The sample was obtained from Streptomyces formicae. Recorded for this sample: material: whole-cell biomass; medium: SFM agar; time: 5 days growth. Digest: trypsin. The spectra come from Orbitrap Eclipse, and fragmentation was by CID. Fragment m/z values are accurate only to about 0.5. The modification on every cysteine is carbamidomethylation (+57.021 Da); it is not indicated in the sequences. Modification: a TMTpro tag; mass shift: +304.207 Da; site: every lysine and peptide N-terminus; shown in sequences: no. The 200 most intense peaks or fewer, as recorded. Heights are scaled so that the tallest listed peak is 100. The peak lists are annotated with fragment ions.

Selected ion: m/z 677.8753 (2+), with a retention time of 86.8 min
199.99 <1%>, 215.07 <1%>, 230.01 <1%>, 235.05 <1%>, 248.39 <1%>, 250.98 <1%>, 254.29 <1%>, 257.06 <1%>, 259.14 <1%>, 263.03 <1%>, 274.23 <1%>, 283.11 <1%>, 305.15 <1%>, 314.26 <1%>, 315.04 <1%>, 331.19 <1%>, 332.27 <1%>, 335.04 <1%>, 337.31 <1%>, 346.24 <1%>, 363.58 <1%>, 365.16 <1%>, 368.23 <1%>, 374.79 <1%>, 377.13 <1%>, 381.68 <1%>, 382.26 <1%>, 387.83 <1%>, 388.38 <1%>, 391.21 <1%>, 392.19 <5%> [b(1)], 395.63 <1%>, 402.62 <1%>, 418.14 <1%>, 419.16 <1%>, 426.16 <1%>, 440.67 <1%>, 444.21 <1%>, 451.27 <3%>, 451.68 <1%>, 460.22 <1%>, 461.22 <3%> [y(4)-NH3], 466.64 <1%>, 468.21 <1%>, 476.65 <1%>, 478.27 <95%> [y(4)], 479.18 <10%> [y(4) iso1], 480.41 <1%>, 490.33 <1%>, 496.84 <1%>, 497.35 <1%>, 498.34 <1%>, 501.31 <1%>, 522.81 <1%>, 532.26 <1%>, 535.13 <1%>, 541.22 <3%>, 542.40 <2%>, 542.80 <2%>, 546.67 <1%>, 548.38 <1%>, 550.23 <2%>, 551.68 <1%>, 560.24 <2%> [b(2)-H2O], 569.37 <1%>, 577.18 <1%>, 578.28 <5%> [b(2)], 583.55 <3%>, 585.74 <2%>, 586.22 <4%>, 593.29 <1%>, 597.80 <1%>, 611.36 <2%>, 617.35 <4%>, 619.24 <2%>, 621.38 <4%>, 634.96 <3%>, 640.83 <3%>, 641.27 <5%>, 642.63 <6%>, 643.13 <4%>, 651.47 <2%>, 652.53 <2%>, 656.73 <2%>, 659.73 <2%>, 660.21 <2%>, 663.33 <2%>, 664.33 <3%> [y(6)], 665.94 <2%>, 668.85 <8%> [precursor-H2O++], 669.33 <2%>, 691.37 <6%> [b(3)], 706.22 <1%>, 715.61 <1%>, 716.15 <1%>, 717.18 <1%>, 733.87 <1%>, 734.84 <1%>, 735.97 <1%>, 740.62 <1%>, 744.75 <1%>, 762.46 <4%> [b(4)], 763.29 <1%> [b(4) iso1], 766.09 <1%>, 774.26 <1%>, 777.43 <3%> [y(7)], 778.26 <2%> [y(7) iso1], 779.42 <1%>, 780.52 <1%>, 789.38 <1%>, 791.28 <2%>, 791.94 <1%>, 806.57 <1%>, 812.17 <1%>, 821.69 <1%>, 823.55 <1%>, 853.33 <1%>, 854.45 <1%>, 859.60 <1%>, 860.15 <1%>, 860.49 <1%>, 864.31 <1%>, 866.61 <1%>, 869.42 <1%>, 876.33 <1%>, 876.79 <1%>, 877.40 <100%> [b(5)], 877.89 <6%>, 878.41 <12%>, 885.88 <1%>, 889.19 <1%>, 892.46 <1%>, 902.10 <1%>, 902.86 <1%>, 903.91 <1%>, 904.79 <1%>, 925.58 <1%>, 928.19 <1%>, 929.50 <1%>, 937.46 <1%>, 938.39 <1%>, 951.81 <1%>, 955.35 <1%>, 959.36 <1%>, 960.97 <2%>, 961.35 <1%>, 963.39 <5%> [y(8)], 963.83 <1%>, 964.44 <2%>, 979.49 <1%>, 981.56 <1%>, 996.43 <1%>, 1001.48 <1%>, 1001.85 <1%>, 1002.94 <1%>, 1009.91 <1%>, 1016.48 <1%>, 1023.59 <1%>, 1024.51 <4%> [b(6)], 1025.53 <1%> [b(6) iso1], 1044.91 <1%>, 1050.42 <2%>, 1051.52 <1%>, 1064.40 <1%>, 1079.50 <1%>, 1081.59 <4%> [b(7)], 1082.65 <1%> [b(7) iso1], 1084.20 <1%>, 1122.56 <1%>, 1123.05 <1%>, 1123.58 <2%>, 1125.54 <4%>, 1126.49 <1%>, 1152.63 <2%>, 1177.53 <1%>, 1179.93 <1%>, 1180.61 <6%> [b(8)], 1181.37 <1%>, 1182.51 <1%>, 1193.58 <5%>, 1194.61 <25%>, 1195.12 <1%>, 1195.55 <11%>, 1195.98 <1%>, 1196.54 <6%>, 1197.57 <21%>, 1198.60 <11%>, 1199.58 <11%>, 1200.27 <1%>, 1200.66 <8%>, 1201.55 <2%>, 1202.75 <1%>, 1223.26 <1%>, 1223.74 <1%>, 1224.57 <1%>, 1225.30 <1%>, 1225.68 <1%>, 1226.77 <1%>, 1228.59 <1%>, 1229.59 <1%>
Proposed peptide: SWIADFGVR
Match confidence: high, 99%
Formula: C57[13C]7H96N14[15N]2O16; Precursor error: -0.4 ppm; Bonds covered: 8 of 8; From protein: NADH-ubiquinone oxidoreductase chain M (KY5_4719, A0A291QE09); Location: 67-75; Order not shown by the fragments: none